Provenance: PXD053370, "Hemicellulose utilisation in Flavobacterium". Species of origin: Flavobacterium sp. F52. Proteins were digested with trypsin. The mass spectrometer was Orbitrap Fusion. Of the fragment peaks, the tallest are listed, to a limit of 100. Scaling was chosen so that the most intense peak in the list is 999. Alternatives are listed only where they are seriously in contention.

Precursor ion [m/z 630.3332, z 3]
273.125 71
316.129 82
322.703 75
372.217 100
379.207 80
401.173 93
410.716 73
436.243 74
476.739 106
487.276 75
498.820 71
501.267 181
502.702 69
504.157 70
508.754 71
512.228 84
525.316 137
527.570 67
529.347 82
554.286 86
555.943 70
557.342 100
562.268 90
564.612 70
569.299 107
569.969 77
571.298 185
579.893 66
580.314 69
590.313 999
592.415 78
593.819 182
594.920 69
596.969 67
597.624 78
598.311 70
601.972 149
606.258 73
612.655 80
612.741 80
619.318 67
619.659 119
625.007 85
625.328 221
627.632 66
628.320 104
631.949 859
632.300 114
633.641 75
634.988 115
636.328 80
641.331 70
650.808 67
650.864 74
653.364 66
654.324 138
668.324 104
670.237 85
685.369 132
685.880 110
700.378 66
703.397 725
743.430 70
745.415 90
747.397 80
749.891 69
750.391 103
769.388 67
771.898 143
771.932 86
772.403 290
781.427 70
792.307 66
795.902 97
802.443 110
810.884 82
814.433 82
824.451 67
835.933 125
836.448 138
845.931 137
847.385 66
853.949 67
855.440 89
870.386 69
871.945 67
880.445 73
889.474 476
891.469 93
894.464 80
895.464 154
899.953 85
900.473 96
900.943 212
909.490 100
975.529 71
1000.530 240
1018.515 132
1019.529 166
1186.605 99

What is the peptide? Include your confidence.
AFKPLWQEWISEINK 0.99

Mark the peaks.
b6(2+) 372.217, b7(2+) 436.243, KPLW internal 525.316, a5 529.347, b5 557.342, y5 590.313, PLWQE internal 654.324, y6 703.397, b6 743.430, y12(2+) 771.898, b14(2+) 871.945, y7 889.474, y14-18(2+) 900.473, y14(2+) 909.490, b8 1000.530, y8 1018.515, b9 1186.605